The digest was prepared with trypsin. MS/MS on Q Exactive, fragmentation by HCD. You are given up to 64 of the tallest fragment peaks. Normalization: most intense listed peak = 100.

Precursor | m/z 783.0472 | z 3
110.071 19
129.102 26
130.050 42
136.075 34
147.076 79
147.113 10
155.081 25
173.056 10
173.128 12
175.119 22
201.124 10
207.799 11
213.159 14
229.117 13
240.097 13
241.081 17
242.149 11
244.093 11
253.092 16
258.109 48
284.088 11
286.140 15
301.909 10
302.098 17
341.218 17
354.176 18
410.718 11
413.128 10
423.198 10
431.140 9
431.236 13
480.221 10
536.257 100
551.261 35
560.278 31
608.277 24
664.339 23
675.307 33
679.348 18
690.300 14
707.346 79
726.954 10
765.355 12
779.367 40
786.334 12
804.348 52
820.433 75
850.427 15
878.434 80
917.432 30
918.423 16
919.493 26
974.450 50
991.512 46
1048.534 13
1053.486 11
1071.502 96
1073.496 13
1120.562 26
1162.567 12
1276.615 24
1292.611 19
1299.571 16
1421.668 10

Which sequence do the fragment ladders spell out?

The precursor at m/z 783.0472, charge 3+, has a neutral mass of 2346.120 Da.

y series, C-terminal residue first, counted from water plus a proton (19.018):
y1 175.119: +156.101 = R
y3 431.236: +256.117 = a mass that would fit Q + Q
y4 560.278: +129.042 = E
y5 675.307: +115.029 = D
y6 804.348: +129.041 = E
y7 917.432: +113.084 = L/I
y8 974.450: +57.018 = G
y9 1071.502: +97.052 = P
Remainder from the last y ion to MH+: 1275.63 = a gap (residues unknown)

b ladder from the N-terminus, baseline proton = 1.007:
b2 253.092: +252.085 = a gap that fits D + H (order open)
b4 423.198: +170.106 = a gap that fits A + V, or G + L/I (order open)
b5 551.261: +128.063 = Q
b6 608.277: +57.016 = G
b7 707.346: +99.069 = V
b8 820.433: +113.087 = L/I
b9 919.493: +99.060 = V
b10 1048.534: +129.041 = E
b 1276.615: +228.081 = a gap that fits M + P, or N + N (order open)

Partial sequence: (252.085 Da)(170.106 Da)QGVLVE(228.081 Da)PGLEDE(256.117 Da)R. Each L may be isoleucine.

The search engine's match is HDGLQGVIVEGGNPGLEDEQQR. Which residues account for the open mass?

252.085: HD, 252.086 by calculation
170.106: GL, 170.106 by calculation
228.081: GGN, 228.086 by calculation
256.117: QQ, 256.117 by calculation
Peptide mass: 2346.120 Da (calculated).

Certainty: fairly confident
Alternatives: HDGLQGVLVEGGNPGLEDEQQR [doubtful]
Peak labels for the first candidate: 110.071 imm(H), 155.081 int. PG, 173.056 int. DG, 175.119 y1, 201.124 int. VE-CO, 213.159 int. VI, 229.117 int. VE, 240.097 int. EQ-H2O, 242.149 int. LQ, 244.093 int. EGG, 253.092 b2, 258.109 int. EQ, 286.140 int. DGL, 354.176 b7++, 410.718 b8++, 423.198 b4, 431.236 y3, 536.257 y9++, 551.261 b5, 560.278 y4, 608.277 b6, 675.307 y5, 679.348 a7, 707.346 b7, 786.334 y6-H2O, 804.348 y6, 820.433 b8, 917.432 y7, 919.493 b9, 974.450 y8, 1048.534 b10, 1053.486 y9-H2O, 1071.502 y9, 1276.615 b13